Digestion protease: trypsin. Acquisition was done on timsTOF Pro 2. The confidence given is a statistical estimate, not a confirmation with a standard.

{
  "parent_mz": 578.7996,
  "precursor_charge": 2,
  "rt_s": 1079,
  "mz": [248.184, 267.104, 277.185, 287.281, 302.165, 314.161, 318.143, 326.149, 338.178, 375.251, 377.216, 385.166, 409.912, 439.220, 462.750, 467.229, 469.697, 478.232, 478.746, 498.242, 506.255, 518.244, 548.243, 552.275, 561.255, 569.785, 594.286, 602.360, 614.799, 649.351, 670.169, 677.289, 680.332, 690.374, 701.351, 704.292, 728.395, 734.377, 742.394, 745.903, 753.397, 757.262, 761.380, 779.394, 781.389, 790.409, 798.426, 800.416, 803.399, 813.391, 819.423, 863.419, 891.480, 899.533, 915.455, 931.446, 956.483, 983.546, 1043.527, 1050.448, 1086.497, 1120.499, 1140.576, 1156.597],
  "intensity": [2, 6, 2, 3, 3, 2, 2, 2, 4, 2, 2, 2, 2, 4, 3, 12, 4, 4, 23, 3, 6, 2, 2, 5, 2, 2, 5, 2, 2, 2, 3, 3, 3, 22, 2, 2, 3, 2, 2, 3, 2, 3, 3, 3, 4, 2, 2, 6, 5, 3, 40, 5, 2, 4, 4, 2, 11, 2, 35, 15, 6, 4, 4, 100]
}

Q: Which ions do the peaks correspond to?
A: 338.178 is b3, 377.216 is y3, 467.229 is b4, 478.746 is y8++, 506.255 is y4, 569.785 is p-H2O++, 690.374 is y6, 819.423 is y7, 863.419 is b8-H2O, 956.483 is y8, 1043.527 is y9, 1156.597 is p

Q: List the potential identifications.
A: LSHELAETTR
Match probability: 99%

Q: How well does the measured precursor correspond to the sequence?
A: The mass error is -3.2 ppm, as the calculated m/z is 578.8015.

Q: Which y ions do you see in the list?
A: y3, y4, y6, y7, y8 and y9.